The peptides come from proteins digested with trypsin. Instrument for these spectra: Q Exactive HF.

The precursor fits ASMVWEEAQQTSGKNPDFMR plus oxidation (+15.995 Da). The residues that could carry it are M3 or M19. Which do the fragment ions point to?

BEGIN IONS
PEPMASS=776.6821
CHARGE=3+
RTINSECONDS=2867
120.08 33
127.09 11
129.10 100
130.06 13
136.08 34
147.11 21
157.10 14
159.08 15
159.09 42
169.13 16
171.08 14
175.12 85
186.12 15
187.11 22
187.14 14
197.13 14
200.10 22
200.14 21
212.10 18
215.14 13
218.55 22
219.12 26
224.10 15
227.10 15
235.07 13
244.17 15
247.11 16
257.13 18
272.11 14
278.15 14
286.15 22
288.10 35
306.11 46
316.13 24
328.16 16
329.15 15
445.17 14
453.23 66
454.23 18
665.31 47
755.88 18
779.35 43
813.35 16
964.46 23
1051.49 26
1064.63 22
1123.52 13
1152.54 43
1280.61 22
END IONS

The residue carrying it is M3: ASM(+15.99)VWEEAQQTSGKNPDFMR. Modification at M3 explains b3 at 306.11, y3 at 453.23 and y5 at 665.31; modification at M19 does not.

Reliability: 0.99
Annotation:
120.08,Imm-F
159.08,b2
159.09,Imm-W
175.12,y1
186.12,internal GK
200.10,internal AQ
212.10,internal NP
219.12,internal M(+15.99)V-CO
235.07,internal SM(+15.99)
247.11,internal M(+15.99)V
286.15,internal VW
288.10,b3-H2O
306.11,b3
316.13,internal WE
445.17,internal WEE
453.23,y3
454.23,y7 2+
665.31,y5
779.35,y6
964.46,y8
1051.49,y9
1152.54,y10
1280.61,y11